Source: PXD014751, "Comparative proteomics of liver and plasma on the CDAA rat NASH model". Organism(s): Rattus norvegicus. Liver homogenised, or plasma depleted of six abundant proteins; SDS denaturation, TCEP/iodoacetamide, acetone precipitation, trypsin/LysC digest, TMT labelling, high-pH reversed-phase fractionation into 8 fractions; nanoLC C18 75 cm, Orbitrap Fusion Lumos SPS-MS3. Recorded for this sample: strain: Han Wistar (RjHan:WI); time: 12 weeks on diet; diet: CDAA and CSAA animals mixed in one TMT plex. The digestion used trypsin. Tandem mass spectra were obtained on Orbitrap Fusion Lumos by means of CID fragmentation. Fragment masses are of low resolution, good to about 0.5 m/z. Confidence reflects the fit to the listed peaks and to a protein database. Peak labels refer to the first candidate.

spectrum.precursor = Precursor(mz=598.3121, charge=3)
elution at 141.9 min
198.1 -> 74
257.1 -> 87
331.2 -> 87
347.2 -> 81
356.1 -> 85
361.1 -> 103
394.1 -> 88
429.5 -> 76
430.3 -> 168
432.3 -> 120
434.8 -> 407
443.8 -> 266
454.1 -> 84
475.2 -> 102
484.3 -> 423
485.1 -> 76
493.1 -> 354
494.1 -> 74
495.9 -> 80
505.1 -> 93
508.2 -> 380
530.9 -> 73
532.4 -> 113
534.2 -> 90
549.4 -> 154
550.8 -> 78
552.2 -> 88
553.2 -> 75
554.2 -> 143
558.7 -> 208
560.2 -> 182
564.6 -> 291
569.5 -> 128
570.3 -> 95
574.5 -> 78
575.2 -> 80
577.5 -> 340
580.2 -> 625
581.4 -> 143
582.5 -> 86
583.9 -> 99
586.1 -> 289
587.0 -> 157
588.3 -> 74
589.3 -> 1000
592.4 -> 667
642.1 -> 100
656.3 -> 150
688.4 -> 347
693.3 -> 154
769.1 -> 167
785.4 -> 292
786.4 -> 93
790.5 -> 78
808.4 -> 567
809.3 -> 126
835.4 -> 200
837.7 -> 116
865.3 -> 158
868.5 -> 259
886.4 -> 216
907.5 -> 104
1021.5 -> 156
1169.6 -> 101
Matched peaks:
m/z 198.1: y3 2+
m/z 257.1: y2
m/z 347.2: y6 2+
m/z 394.1: y3
m/z 430.3: b2
m/z 454.1: y8 2+
m/z 475.2: y4-H2O
m/z 484.3: b7-H2O 2+
m/z 493.1: y4
m/z 494.1: y4 isotope
m/z 495.9: y9-H2O 2+
m/z 550.8: b8 2+
m/z 560.2: y10-H2O 2+
m/z 569.5: y10 2+
m/z 588.3: y5-H2O
m/z 589.3: y5-NH3
m/z 592.4: p-H2O 3+
m/z 642.1: b10-H2O 2+
m/z 656.3: b4
m/z 693.3: y6
m/z 769.1: b12 2+
m/z 785.4: b5
m/z 786.4: b5 isotope
m/z 790.5: y7-H2O
m/z 808.4: y7
m/z 809.3: y7 isotope
m/z 837.7: b13 2+
m/z 868.5: b6-H2O
m/z 886.4: b6
m/z 907.5: y8
m/z 1169.6: b9-H2O
Proposed sequence: [TMT6plex]-SLPEETVDSIVHHT (0.99)
PTMs: a TMT 6/10/11-plex tag on the N-terminus
Molecular formula: C75[13C]4H126N19[15N]O27
Calculated monoisotopic mass: 1791.9206 Da
Precursor error: -3.4 ppm
Share of listed intensity explained: 52%
Cleavages seen: 10 of 13
Source protein: Sulfotransferase 1A1 (Sult1a1, P17988)
Position in protein: 210-223
Taxon: Rattus norvegicus
Measured neutral mass: 1791.914 Da
Cleavage: one end was not made by the enzyme